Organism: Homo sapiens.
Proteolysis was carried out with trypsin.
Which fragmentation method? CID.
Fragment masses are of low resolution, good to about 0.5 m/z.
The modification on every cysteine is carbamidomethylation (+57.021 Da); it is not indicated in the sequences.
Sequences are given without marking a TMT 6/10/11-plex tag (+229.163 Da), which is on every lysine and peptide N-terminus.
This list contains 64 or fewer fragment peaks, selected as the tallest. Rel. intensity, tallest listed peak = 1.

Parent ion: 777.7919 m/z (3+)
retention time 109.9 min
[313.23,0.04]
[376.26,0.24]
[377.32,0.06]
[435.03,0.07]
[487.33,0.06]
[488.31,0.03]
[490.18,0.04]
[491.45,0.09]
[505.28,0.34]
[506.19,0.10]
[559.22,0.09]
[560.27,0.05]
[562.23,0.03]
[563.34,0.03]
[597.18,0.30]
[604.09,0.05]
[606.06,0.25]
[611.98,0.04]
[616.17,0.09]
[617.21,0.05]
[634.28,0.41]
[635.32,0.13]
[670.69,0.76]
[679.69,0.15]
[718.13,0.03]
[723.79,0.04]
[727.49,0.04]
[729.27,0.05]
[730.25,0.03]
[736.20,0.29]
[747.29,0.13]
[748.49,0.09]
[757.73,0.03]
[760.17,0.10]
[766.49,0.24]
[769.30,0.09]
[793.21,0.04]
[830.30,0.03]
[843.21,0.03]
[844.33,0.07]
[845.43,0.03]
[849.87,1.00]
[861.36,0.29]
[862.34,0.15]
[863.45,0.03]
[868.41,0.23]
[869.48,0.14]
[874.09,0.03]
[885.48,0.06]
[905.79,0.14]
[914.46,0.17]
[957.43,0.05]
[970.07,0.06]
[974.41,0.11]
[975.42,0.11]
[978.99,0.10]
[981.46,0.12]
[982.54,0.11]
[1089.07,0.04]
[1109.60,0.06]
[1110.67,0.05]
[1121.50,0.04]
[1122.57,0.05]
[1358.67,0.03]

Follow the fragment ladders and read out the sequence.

Precursor (3+) at m/z 777.7919: neutral mass 2330.354 Da.

y series, C-terminal residue first, counted from water plus a proton (19.018):
y1 376.26: +357.24 = K(+229.16)
y2 505.28: +129.02 = E
y3 634.28: +129.00 = E
y4 747.29: +113.01 = L/I
y5 861.36: +114.07 = N
y6 974.41: +113.05 = L/I
y7 1121.50: +147.09 = F
Beyond the last y ion, up to the whole peptide (MH+): 1209.86 = a gap, not read here

Beginning at a proton (1.007), read the b ions from the N-terminus:
b? 559.22: +558.21 = a gap, not read here
b? 769.30: +210.08 = possibly L/I + P
b? 868.41: +99.11 = V
b? 981.46: +113.05 = L/I
b? 1109.60: +128.14 = Q

Given the precursor mass, the b ion at 1109.60 and the y ion at 1121.50 break bonds that are 101.27 apart: T

Sequence with mass gaps: <gap 558.21><gap 210.08>VLQTFLNLEEK. L stands for leucine or isoleucine, which have the same mass.

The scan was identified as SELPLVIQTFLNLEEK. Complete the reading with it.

The gap of 558.21 is [TMT6plex]-SEL, calculated 558.322.
The gap of 210.08 is PL, calculated 210.137.
Calculated mass 2330.350 Da; observed 2330.354 Da.

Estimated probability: 99%
Assignments: {"y1": 376.26, "y1 iso1": 377.32, "b7++": 491.45, "y2": 505.28, "y2 iso1": 506.19, "b3": 559.22, "b9++": 606.06, "y8++": 611.98, "y3-H2O": 616.17, "y3": 634.28, "y3 iso1": 635.32, "b10-H2O++": 670.69, "b10++": 679.69, "y4-H2O": 729.27, "y4-H2O iso1": 730.25, "b11++": 736.20, "y4": 747.29, "b5": 769.30, "y5-NH3": 844.33, "y5-NH3 iso1": 845.43, "b13++": 849.87, "y5": 861.36, "y5 iso1": 862.34, "b6": 868.41, "b6 iso1": 869.48, "b14++": 914.46, "y6-NH3": 957.43, "y6": 974.41, "b15++": 978.99, "b7": 981.46, "b8": 1109.60, "b8 iso1": 1110.67, "y7": 1121.50}